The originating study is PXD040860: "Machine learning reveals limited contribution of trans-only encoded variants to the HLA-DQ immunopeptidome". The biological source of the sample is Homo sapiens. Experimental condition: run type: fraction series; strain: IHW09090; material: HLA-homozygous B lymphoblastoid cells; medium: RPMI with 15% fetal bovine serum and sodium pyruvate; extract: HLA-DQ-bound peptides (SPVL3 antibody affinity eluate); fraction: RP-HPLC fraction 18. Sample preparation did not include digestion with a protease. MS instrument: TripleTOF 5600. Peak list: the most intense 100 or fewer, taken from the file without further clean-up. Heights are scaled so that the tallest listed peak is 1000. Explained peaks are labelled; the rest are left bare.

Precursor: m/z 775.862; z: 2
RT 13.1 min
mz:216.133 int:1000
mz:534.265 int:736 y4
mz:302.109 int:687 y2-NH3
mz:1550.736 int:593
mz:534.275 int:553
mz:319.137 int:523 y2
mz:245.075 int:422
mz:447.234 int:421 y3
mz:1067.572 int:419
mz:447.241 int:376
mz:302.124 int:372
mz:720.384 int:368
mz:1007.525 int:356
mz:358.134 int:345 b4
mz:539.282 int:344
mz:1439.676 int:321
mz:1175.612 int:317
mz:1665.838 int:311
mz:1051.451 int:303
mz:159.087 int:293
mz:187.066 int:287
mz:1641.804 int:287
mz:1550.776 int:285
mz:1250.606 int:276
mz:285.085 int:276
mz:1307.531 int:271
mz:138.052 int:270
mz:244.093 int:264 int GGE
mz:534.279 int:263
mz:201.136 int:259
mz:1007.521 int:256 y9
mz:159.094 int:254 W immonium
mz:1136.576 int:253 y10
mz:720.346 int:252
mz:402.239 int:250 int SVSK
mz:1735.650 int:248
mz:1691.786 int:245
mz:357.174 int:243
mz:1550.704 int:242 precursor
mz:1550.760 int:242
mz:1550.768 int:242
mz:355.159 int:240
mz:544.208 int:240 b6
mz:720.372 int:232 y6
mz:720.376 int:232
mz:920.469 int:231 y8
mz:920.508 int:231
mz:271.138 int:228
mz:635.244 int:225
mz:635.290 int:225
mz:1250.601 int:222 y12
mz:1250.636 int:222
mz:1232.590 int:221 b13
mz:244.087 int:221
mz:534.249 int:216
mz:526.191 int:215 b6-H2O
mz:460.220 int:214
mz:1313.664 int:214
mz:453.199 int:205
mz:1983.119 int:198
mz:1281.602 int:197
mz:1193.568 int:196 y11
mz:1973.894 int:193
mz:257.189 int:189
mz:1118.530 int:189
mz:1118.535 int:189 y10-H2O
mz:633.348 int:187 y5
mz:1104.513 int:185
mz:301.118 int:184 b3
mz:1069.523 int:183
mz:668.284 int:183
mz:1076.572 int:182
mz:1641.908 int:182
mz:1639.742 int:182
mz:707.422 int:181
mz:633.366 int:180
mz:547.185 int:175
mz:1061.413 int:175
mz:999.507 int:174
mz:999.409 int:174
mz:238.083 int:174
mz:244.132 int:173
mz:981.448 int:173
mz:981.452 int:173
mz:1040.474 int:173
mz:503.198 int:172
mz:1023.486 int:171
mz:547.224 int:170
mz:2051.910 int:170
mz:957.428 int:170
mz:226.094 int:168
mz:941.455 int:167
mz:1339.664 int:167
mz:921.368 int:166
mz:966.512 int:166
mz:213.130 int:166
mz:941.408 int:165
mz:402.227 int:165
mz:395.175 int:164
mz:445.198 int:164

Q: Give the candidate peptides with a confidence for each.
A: GDQGGESSLSVSKWN
Conf.: 0.99

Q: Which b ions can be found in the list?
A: b3, b4, b6 and b13.

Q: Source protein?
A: Semaphorin-7A (SEMA7A, O75326), residues 268 to 282.

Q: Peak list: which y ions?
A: y2, y3, y4, y5, y6, y8, y9, y10, y11 and y12.

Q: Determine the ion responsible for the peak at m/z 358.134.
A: m/z 358.134 corresponds to b4, i.e. the first 4 residues (GDQG), charge 1+.